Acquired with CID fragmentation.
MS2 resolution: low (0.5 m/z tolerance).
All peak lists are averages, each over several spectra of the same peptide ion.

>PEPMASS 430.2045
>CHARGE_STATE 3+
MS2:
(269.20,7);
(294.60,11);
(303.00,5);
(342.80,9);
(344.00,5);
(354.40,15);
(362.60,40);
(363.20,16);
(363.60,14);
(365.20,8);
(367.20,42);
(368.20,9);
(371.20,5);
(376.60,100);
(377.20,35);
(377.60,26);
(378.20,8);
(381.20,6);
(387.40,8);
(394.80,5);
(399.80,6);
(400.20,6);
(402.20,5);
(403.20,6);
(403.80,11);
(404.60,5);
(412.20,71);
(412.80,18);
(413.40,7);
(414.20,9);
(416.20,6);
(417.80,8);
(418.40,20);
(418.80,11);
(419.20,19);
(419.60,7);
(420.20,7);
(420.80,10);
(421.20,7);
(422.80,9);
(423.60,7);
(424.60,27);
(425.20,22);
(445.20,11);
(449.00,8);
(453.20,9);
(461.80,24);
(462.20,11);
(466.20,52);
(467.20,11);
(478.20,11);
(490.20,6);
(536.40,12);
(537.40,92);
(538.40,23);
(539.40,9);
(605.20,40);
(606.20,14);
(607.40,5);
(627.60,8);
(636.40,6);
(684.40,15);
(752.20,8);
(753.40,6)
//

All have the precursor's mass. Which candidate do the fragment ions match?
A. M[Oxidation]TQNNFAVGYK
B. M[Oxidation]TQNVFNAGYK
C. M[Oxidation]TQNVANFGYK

Candidate A. b and y ions matched: 10 for A, 3 for B and 3 for C.

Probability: 99%
Interpreted peaks:
367.20  y(3)
466.20  y(4)
537.40  y(5)
269.20  y(5)^2
684.40  y(6)
342.80  y(6)^2
399.80  y(7)^2
377.20  b(3)
605.20  b(5)
752.20  b(6)
376.60  b(6)^2
412.20  b(7)^2
461.80  b(8)^2
368.20  y(3) M+1
467.20  y(4) M+1
538.40  y(5) M+1
606.20  b(5) M+1